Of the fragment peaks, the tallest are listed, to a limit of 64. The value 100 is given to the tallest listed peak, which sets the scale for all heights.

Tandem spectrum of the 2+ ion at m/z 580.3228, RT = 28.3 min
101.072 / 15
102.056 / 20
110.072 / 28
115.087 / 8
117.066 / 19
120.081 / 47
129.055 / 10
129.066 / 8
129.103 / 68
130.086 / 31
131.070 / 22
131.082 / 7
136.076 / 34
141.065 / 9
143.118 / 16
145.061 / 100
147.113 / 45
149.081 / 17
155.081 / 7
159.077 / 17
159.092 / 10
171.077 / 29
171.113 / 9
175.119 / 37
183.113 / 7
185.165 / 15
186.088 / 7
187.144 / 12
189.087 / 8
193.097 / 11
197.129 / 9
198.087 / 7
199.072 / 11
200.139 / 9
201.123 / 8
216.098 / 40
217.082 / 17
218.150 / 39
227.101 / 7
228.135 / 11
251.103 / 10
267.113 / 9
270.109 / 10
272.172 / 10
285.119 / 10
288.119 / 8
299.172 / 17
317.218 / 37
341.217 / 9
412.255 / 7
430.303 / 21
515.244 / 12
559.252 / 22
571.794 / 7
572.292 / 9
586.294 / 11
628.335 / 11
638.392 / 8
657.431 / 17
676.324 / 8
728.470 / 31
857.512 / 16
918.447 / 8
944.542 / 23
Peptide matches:
- SGASEANLIVAK [99%]
Molecular formula: C49H86N14O18; Theoretical neutral mass: 1158.6245 Da; Intensity explained: 51%; Source protein: Proliferation marker protein Ki-67 (MKI67, P46013); Location: 648-659; Species: Homo sapiens; Stretches of unproven order: S1-G2, N7-L8
What each peak is: 102.056 (Imm-E), 117.066 (a(2)), 129.103 (y(1)-H2O), 130.086 (y(1)-NH3), 145.061 (b(2)), 147.113 (y(1)), 198.087 (b(3)-H2O), 200.139 (y(2)-H2O), 201.123 (y(2)-NH3), 216.098 (b(3)), 218.150 (y(2)), 270.109 (internal ASE-H2O), 285.119 (b(4)-H2O), 288.119 (internal ASE), 299.172 (internal ANL), 317.218 (y(3)), 341.217 (internal NLI), 412.255 (internal ANLI), 430.303 (y(4)), 657.431 (y(6)), 728.470 (y(7)), 857.512 (y(8)), 944.542 (y(9))

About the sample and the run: Organism: Homo sapiens. The study asks how mis-expressed FOXC1 blocks monocyte/macrophage differentiation in acute myeloid leukemia. RIME (rapid immunoprecipitation mass spectrometry of endogenous protein) with a FOXC1 antibody versus an IgG isotype control was used to identify FOXC1 chromatin-associated interaction partners in the Fujioka AML cell line and in primary AML cells. Cells double crosslinked (DSG, formaldehyde), nuclear lysate sonicated, immunoprecipitated with FOXC1 or IgG on Protein G Dynabeads, on-bead trypsin digestion, C18 cleanup; Dionex UltiMate 3000 nanoLC with Q Exactive, full MS 70K, HCD MS2 35K; SequestHT search. The proteins underwent trypsin digestion. Tandem mass spectra were obtained on Q Exactive by means of HCD fragmentation.